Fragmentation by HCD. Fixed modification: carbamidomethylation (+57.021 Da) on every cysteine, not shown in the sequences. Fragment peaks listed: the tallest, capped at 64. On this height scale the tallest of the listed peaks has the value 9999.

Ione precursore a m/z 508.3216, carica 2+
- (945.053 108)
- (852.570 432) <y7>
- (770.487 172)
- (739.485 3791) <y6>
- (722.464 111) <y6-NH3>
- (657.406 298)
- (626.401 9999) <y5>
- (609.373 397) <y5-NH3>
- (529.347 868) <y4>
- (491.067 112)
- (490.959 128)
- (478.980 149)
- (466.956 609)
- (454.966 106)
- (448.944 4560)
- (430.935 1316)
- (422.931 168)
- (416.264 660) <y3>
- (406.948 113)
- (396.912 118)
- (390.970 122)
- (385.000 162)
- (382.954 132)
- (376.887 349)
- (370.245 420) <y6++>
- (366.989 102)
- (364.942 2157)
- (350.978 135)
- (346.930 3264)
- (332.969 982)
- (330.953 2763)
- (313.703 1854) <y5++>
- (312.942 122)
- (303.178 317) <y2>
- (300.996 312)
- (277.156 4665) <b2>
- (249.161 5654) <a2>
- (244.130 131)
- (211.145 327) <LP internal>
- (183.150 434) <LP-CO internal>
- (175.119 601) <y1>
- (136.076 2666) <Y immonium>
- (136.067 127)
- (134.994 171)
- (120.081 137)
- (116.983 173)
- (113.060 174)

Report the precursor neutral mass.
In daltons, 1014.629, from (m/z − 1.00728) × 2.

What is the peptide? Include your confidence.
YLLPLLQR
Probability: 99%

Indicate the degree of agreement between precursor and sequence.
Since the calculated m/z is 508.3186, the error works out to +5.9 ppm.

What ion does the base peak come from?
m/z 626.401 is labelled y5, which refers to the last 5 residues (PLLQR), charge 1+.

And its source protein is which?
Probable ATP-dependent RNA helicase DDX28 (DDX28, Q9NUL7), residues 182 to 189.